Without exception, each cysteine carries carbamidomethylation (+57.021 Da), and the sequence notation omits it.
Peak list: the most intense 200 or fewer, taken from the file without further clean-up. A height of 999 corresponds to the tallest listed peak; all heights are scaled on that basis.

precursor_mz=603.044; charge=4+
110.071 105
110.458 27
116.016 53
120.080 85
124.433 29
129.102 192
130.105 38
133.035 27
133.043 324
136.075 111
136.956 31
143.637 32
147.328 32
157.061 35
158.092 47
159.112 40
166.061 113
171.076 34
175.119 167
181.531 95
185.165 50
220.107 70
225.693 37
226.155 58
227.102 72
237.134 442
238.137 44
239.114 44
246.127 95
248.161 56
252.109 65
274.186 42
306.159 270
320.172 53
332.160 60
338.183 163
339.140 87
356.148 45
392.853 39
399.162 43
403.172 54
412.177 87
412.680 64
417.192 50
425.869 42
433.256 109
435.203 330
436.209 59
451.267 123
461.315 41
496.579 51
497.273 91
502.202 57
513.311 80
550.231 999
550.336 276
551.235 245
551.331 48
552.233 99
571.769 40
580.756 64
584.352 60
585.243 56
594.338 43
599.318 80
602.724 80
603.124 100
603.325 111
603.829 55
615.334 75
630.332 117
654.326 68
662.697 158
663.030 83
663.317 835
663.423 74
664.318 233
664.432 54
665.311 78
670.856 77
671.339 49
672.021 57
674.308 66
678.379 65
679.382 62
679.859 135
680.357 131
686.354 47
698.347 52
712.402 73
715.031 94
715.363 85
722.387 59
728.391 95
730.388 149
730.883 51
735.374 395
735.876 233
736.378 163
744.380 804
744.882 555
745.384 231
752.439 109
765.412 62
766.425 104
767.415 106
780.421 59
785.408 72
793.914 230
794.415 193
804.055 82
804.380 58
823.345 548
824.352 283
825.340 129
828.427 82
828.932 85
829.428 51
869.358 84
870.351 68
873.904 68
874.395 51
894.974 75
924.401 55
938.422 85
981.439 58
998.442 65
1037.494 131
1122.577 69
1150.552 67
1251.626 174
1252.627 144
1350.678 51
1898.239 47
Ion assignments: immonium H at 110.07; immonium C(cam) at 133.04; y(1)-NH3 at 158.09; y(1) at 175.12; b(2) at 237.13; b(2) isotope at 238.14; internal HT at 239.11; y(2) at 306.16; b(3)-H2O at 320.17; y(5)++ at 332.16; b(3) at 338.18; y(6)-H2O++ at 403.17; y(6)++ at 412.18; y(6)++ isotope at 412.68; y(3)-H2O at 417.19; b(4)-H2O at 433.26; y(3) at 435.20; y(3) isotope at 436.21; b(4) at 451.27; y(4) at 550.23; b(5) at 550.34; y(4) isotope at 551.24; y(4) 2nd isotope at 552.23; b(11)++ at 615.33; y(5) at 663.32; b(6) at 663.42; y(5) isotope at 664.32; b(6) isotope at 664.43; b(12)-H2O++ at 670.86; b(12)-NH3++ at 671.34; b(12)++ at 679.86; b(12)++ isotope at 680.36; b(13)-H2O++ at 735.37; b(13)-H2O++ isotope at 735.88; b(13)-H2O++ 2nd isotope at 736.38; b(13)++ at 744.38; b(13)++ isotope at 744.88; b(13)++ 2nd isotope at 745.38; b(14)-NH3++ at 785.41; b(14)++ at 793.91; b(14)++ isotope at 794.42; y(6) at 823.35; y(6) isotope at 824.35
Possible sequences: {"VHTIVISVQHDEEVCLDEMR": "high"}
Modifications: only the fixed ones
Explained intensity: 60%
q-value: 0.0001
Neutral mass: 2408.147 Da
Stretches of unproven order: V1-H2, S7-D11

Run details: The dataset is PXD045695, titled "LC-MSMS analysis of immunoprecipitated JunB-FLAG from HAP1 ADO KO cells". The material is from Homo sapiens. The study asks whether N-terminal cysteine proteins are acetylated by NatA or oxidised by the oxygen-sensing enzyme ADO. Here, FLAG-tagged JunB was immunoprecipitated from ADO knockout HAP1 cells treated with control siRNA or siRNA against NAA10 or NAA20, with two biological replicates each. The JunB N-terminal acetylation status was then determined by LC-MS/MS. Sample details: strain: HAP1; material: cells; genotype: ADO knockout, transfected with JUNB-FLAG plasmid; health: chronic myelogenous leukemia derived cell line; treatment: non-targeting control siRNA; dose: 25 nM siRNA; medium: IMDM; extract: JUNB-FLAG immunoprecipitation (Flag-Trap), Arg-C digest. Spectra were recorded on Orbitrap Eclipse using HCD fragmentation.